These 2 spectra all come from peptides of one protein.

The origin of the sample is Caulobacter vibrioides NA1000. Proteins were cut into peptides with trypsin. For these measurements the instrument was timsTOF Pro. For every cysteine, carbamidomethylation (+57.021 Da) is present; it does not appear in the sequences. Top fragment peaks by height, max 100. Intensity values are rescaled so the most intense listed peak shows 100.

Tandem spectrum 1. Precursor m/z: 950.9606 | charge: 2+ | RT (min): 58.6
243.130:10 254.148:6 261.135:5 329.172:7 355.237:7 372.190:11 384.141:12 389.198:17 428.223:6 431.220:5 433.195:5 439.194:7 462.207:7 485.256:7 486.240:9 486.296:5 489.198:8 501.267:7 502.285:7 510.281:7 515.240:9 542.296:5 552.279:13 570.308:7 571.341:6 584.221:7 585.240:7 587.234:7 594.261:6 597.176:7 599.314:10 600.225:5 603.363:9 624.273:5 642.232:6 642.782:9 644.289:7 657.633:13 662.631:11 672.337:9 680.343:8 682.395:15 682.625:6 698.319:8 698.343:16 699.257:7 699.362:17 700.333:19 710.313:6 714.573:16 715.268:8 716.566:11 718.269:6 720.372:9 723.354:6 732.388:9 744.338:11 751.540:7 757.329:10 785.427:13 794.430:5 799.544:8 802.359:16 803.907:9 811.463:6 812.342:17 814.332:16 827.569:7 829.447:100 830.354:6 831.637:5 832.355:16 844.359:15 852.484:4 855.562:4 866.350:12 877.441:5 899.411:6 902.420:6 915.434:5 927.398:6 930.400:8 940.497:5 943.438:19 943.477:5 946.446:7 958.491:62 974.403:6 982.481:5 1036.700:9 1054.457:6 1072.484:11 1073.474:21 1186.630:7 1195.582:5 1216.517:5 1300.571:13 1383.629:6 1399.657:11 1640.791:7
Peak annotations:
  243.130 y(2)-H2O
  389.198 y(3)
  485.256 y(4)-NH3
  502.285 y(4)
  584.221 b(6)-H2O
  682.395 int. PMVLQL
  699.257 b(7)-H2O
  732.388 y(6)
  802.359 a(8)
  812.342 b(8)-H2O
  829.447 y(7)
  830.354 b(8)
  940.497 y(8)-H2O
  943.438 b(9)
  958.491 y(8)
  1054.457 b(10)-H2O
  1072.484 b(10)
  1300.571 b(12)
  1399.657 b(13)
  1640.791 b(15)
Match: GESDVNDLIEPMVLQLE [99%]

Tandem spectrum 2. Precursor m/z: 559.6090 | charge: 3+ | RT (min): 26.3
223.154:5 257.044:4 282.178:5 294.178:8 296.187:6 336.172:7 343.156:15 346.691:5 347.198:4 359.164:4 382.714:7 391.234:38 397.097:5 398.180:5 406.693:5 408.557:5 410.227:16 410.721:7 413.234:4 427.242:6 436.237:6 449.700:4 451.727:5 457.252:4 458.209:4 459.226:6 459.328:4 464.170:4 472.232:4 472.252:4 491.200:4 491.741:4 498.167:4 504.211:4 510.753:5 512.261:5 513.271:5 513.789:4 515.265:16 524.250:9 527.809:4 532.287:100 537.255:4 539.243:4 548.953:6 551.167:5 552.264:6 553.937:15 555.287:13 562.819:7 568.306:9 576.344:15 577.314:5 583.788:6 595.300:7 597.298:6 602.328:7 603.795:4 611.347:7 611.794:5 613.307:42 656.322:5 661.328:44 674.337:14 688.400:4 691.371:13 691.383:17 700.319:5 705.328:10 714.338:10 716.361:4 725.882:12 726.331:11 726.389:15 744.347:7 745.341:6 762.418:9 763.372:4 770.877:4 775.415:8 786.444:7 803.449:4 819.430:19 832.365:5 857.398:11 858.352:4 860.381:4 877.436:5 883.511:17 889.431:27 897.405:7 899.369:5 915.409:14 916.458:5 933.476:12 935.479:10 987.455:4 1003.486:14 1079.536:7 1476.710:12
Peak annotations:
  223.154 a(2)
  294.178 y(2)
  391.234 y(3)
  410.227 y(8)++
  449.700 b(9)-NH3++
  458.209 b(9)++
  512.261 b(5)
  524.250 y(10)-NH3++
  553.937 precursor-NH3+++
  576.344 y(5)
  595.300 b(6)-H2O
  611.794 y(12)++
  613.307 b(6)
  691.383 y(6)
  705.328 y(14)-NH3++
  726.331 b(7)-H2O
  744.347 b(7)
  762.418 y(7)
  819.430 y(8)
  897.405 b(9)-H2O
  915.409 b(9)
  916.458 y(9)-NH3
  933.476 y(9)
Match: HIGFGTMNGADGKPFK [99%]

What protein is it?
Arginine--tRNA ligase (argS, B8H4W0).

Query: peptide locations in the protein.
GESDVNDLIEPMVLQLE (282-298), HIGFGTMNGADGKPFK (389-404).

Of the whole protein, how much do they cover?
Coverage 6% (33/600 residues).